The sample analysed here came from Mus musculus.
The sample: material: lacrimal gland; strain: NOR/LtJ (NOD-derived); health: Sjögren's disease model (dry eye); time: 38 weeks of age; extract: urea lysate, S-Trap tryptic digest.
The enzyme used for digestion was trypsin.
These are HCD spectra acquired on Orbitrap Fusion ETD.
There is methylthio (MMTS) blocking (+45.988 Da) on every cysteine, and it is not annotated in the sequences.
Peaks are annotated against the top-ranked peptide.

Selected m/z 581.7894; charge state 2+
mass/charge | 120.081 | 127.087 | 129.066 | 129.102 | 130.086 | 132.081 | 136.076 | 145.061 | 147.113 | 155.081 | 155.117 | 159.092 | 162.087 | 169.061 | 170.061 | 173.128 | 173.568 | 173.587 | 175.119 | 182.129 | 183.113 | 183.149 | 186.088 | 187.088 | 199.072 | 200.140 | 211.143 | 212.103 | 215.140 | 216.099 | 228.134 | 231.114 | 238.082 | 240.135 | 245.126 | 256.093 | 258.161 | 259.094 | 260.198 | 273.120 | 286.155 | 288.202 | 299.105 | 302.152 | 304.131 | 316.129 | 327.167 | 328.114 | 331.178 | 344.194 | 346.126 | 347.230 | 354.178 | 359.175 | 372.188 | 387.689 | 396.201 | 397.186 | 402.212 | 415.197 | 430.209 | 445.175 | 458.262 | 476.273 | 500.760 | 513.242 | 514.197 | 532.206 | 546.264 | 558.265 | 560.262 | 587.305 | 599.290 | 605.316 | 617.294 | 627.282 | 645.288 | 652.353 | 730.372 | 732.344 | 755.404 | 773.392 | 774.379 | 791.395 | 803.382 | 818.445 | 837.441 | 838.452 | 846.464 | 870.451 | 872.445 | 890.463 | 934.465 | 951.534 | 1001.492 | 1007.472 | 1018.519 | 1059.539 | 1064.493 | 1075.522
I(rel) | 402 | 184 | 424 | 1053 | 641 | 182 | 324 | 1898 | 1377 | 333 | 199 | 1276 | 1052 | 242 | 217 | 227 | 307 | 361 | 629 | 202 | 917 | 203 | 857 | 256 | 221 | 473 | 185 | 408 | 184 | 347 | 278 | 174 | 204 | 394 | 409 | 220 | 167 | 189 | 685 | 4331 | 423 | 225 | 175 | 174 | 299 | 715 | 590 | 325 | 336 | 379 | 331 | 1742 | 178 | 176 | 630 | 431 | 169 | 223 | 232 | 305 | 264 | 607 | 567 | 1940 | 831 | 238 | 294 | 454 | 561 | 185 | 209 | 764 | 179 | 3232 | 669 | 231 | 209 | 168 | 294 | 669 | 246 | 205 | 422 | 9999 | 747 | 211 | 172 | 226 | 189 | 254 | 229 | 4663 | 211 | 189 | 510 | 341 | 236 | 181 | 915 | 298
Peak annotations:
147.113	y1 +K
260.198	y2 +L
347.230	y3 +S
476.273	y4 +E
605.316	y5 +E
791.395	y6 +W
396.201	y6++
890.463	y7 +V
1018.519	y8 +Q
145.061	b2 +SG
273.120	b3 +Q
372.188	b4 +V
558.265	b5 +W
129.102	y1-H2O
130.086	y1-NH3
458.262	y4-H2O
587.305	y5-H2O
387.689	y6-NH3++
872.445	y7-H2O
1001.492	y8-NH3
500.760	y8-H2O++
256.093	b3-NH3
354.178	b4-H2O
245.126	a3
344.194	a4
186.088	internal GQ
200.140	internal QV-CO
228.134	internal QV
258.161	internal VW-CO
259.094	internal EE
286.155	internal VW
316.129	internal WE
328.114	internal EES-H2O
346.126	internal EES
397.186	internal VWE-H2O
415.197	internal VWE
445.175	internal WEE
532.206	internal WEES
159.092	Imm-W
Call: SGQVWEESLK - very high
Monoisotopic mass: 1161.5666 Da | Precursor mass error: -2.0 ppm | Share of listed intensity explained: 69% | Bonds covered: 8 of 9 | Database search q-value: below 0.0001 | Protein: Lactoperoxidase (Lpo, Q5SW46) | Location: 87-96